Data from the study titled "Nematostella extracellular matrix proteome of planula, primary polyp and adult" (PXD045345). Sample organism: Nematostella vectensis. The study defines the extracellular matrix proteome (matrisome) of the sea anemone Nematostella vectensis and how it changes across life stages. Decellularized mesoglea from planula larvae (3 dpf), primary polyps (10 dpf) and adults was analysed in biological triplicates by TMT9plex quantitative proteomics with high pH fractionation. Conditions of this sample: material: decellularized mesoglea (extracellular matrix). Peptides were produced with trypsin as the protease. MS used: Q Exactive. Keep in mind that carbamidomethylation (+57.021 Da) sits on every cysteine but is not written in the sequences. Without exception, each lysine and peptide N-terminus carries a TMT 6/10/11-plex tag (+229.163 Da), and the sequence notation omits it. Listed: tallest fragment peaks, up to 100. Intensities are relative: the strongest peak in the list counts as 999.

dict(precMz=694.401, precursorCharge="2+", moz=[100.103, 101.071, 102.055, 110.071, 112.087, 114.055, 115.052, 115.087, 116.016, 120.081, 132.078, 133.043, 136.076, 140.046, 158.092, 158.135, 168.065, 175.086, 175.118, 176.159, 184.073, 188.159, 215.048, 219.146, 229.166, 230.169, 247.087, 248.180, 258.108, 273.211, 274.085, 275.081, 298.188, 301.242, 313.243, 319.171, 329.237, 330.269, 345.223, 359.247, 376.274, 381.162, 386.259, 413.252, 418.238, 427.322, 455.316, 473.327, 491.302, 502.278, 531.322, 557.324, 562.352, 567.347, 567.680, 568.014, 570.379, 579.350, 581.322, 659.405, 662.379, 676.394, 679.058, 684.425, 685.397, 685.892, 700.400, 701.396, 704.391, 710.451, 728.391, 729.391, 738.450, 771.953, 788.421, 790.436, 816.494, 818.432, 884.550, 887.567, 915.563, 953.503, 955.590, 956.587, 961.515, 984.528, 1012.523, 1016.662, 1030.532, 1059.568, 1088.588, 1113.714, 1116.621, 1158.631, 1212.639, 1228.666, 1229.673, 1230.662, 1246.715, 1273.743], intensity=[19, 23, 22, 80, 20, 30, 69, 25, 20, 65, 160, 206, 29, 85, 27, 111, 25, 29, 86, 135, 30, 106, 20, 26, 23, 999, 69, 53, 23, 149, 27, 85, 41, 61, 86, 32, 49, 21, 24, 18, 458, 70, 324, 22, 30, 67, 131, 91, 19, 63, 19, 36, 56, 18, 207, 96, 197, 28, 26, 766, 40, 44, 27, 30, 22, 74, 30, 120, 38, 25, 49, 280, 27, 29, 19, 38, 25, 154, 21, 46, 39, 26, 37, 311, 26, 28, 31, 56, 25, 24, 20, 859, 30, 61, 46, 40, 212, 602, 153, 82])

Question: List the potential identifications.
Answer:
1) VGGNFNPPK (prob. 90%)

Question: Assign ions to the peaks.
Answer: 120.081 imm F, 230.169 intact tag, 301.242 a(1), 329.237 b(1), 359.247 y(1)-NH3, 376.274 y(1), 386.259 b(2), 455.316 y(2)-H2O, 473.327 y(2), 557.324 b(4), 570.379 y(3), 676.394 a(5), 684.425 y(4), 685.397 p-H2O++, 685.892 p-NH3++, 704.391 b(5), 790.436 a(6), 818.432 b(6), 1059.568 y(8)

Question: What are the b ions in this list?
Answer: b1, b2, b4, b5 and b6.

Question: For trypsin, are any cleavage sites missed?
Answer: Zero missed sites.

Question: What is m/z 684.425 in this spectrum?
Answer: m/z 684.425 is y(4): the last 4 residues (NPPK), charge 1+.